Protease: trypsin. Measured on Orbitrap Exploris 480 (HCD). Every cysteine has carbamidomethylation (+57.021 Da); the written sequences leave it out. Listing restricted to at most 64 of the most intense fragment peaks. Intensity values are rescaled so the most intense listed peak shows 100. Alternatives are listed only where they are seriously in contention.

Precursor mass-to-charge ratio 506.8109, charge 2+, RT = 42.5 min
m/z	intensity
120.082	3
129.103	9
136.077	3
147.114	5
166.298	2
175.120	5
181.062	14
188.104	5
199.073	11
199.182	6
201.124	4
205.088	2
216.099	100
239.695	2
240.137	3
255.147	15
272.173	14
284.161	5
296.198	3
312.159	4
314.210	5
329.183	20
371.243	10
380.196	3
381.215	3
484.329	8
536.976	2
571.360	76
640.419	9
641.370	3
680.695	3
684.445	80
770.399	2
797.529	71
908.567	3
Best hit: SQIISIVPR (99%)
Elemental formula: C45H81N13O13 | Calculated monoisotopic mass: 1011.6077 Da | Mass error: -0.4 ppm | Bond coverage: 7 of 8 | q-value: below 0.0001 | Order not shown by the fragments: S1-Q2
Marked peaks:
120.082	3	?
129.103	9	?
136.077	3	?
147.114	5	?
166.298	2	?
175.120	5	y1
181.062	14	?
188.104	5	a2
199.073	11	b2-NH3
199.182	6	?
201.124	4	int IS
205.088	2	?
216.099	100	b2
239.695	2	?
240.137	3	?
255.147	15	y2-NH3
272.173	14	y2
284.161	5	?
296.198	3	int IIS-H2O
312.159	4	b3-NH3
314.210	5	int IIS
329.183	20	b3
371.243	10	y3
380.196	3	?
381.215	3	?
484.329	8	y4
536.976	2	?
571.360	76	y5
640.419	9	?
641.370	3	?
680.695	3	?
684.445	80	y6
770.399	2	?
797.529	71	y7
908.567	3	y8-NH3